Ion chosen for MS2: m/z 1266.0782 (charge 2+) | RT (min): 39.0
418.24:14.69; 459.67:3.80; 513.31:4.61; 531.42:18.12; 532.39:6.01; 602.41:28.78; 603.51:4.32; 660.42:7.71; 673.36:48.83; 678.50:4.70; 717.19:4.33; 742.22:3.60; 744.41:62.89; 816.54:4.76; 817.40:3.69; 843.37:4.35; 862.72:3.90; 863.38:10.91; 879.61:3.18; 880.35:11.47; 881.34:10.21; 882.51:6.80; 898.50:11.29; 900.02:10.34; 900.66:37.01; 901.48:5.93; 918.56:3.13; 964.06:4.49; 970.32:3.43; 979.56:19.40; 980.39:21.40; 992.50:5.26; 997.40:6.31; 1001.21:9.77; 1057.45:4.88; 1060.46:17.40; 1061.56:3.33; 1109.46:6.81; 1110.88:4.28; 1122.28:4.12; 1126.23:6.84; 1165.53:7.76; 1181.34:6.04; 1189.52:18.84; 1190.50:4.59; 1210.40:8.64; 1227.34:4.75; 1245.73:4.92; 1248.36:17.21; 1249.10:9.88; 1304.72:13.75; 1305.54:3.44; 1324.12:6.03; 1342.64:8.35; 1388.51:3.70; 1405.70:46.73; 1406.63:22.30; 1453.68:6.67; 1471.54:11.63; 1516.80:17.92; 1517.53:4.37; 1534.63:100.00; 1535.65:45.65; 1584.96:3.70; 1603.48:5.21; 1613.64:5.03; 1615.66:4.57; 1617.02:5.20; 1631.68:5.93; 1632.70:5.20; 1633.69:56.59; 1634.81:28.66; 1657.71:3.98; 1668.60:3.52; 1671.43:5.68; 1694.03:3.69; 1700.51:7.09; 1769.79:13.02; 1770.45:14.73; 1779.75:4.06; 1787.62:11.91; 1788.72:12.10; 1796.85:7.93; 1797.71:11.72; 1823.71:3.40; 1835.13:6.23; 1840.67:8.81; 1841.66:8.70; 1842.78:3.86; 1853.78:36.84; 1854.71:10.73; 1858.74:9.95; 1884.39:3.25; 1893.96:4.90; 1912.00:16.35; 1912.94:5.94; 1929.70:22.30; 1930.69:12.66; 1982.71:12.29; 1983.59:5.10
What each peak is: [(418.24, "y3 or b4"), (531.42, "y4 or b5"), (602.41, "y5"), (603.51, "y5 iso1"), (660.42, "b6-H2O"), (673.36, "y6"), (678.50, "b6"), (744.41, "y7"), (843.37, "y8"), (880.35, "b8-H2O"), (898.50, "b8"), (900.66, "y9"), (901.48, "y9 iso1"), (979.56, "b9-H2O"), (980.39, "b9-NH3"), (997.40, "b9"), (1001.21, "y18++"), (1060.46, "y10"), (1061.56, "y10 iso1"), (1109.46, "b10-NH3"), (1122.28, "y20++"), (1165.53, "y21++"), (1189.52, "y11"), (1190.50, "y11 iso1"), (1210.40, "b11-NH3"), (1304.72, "y12"), (1305.54, "y12 iso1"), (1342.64, "b12"), (1405.70, "y13"), (1406.63, "y13 iso1"), (1453.68, "b13-H2O"), (1471.54, "b13"), (1516.80, "y14-H2O"), (1534.63, "y14"), (1535.65, "y14 iso1"), (1613.64, "b14-H2O"), (1615.66, "y15-H2O"), (1631.68, "b14"), (1632.70, "b14 iso1"), (1633.69, "y15"), (1634.81, "y15 iso1"), (1769.79, "b16-H2O"), (1779.75, "y16-NH3"), (1787.62, "b16"), (1788.72, "b16 iso1"), (1796.85, "y16"), (1840.67, "b17-H2O"), (1841.66, "b17-H2O iso1"), (1853.78, "y17"), (1854.71, "y17 iso1"), (1858.74, "b17"), (1912.00, "b18-H2O"), (1929.70, "b18"), (1930.69, "b18 iso1")]
Candidate sequences:
1. SNSELFGYVETDEC[Carbamidomethyl]GVAAALNER 99%
PTMs: carbamidomethylation on C14 | Chemical formula: C106H163N29O41S | Calculated mass: 2530.1282 Da | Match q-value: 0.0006 | Source protein: Glycerol kinase, glycosomal (GK, Q9NJP9) | Location: 223-245 | Neutral mass: 2530.142 Da

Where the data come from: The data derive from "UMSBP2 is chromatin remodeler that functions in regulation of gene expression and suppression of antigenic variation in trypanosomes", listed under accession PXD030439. The sample was prepared from Trypanosoma brucei. The digestion used trypsin. MS2 spectra: CID, acquired on LTQ Orbitrap. MS2 resolution: low (0.5 m/z tolerance).